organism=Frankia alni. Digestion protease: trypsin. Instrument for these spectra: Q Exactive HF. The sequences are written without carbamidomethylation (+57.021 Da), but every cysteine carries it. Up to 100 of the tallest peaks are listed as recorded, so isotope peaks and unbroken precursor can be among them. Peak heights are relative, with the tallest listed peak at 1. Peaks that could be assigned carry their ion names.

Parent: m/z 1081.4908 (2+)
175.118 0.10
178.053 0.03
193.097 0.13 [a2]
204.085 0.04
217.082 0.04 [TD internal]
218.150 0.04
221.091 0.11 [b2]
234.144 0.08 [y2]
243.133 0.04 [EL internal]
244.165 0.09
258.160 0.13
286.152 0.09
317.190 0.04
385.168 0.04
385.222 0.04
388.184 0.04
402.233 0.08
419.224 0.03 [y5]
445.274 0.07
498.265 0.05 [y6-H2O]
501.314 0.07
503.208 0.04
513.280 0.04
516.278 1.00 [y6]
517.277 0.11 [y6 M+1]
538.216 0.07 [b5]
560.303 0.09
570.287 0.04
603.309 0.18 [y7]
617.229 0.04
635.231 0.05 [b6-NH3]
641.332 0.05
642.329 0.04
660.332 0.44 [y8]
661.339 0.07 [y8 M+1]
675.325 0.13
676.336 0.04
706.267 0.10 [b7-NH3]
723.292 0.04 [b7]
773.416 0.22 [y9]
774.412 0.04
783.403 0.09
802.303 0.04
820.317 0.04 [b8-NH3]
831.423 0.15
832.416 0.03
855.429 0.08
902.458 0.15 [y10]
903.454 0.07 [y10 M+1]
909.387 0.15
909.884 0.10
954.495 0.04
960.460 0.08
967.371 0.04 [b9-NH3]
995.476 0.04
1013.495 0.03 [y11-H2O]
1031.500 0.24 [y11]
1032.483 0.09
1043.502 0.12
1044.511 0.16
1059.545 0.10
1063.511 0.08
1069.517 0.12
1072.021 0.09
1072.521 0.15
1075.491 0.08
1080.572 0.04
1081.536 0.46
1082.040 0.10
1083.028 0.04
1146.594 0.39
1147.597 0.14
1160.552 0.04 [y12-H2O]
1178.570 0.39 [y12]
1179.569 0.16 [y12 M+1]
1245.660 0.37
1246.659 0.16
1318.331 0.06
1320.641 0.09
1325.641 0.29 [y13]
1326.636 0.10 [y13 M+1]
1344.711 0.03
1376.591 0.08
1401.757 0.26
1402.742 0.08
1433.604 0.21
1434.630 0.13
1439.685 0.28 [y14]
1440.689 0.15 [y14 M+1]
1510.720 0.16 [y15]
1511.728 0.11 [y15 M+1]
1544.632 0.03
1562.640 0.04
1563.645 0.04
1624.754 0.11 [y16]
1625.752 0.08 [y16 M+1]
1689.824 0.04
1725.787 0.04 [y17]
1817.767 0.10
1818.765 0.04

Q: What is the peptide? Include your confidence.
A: GYTDTNANFFEELGSPGGASK
Est. probability: 0.99

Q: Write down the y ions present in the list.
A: y2, y5, y6, y7, y8, y9, y10, y11, y12, y13, y14, y15, y16 and y17.

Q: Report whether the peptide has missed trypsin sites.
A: The peptide contains none.

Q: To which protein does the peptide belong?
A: Ferredoxin (fdx, Q0RCS5), residues 67 to 87.